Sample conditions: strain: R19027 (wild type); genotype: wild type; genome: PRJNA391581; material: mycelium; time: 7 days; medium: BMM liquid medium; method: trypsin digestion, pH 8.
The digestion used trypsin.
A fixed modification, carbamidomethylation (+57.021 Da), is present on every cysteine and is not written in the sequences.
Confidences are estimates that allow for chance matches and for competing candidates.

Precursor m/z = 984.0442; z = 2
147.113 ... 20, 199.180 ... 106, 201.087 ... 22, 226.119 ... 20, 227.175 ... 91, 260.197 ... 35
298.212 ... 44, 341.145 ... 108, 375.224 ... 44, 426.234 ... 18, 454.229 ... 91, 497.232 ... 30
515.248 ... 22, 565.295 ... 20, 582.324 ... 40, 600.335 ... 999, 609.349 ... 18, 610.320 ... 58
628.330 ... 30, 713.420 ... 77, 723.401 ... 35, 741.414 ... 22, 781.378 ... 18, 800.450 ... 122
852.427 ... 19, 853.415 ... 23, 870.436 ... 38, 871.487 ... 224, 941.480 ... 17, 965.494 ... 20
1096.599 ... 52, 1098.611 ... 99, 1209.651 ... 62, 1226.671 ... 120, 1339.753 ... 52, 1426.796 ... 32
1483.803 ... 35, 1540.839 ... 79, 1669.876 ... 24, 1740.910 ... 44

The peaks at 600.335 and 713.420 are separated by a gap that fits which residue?
Here the gap is 113.085, a match for leucine or isoleucine (L/I) with its residue mass of 113.084.

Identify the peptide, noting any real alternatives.
IIAEGGSIQNIASIPQDIK
Assignment confidence: 99%

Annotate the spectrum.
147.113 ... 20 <y1>, 199.180 ... 106 <a2>, 201.087 ... 22 <int. AE>, 226.119 ... 20 <int. PQ>, 227.175 ... 91 <b2>, 260.197 ... 35 <y2>
298.212 ... 44 <b3>, 341.145 ... 108 <int. PQD>, 375.224 ... 44 <y3>, 426.234 ... 18 <int. SIPQ>, 454.229 ... 91 <int. IPQD>, 497.232 ... 30 <n/a>
515.248 ... 22 <n/a>, 565.295 ... 20 <n/a>, 582.324 ... 40 <y5-H2O>, 600.335 ... 999 <y5>, 609.349 ... 18 <n/a>, 610.320 ... 58 <b7-H2O>
628.330 ... 30 <b7>, 713.420 ... 77 <y6>, 723.401 ... 35 <b8-H2O>, 741.414 ... 22 <b8>, 781.378 ... 18 <n/a>, 800.450 ... 122 <y7>
852.427 ... 19 <n/a>, 853.415 ... 23 <n/a>, 870.436 ... 38 <n/a>, 871.487 ... 224 <y8>, 941.480 ... 17 <n/a>, 965.494 ... 20 <n/a>
1096.599 ... 52 <b11>, 1098.611 ... 99 <y10>, 1209.651 ... 62 <y11-NH3>, 1226.671 ... 120 <y11>, 1339.753 ... 52 <y12>, 1426.796 ... 32 <y13>
1483.803 ... 35 <y14>, 1540.839 ... 79 <y15>, 1669.876 ... 24 <y16>, 1740.910 ... 44 <y17>

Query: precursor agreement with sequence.
Computed m/z 984.0440, giving +0.2 ppm error.

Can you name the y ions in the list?
y1, y2, y3, y5, y6, y7, y8, y10, y11, y12, y13, y14, y15, y16 and y17.

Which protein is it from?
Ribonucleoside-diphosphate reductase (SMACR_07771, A0A8S8ZNK6), residues 660 to 678.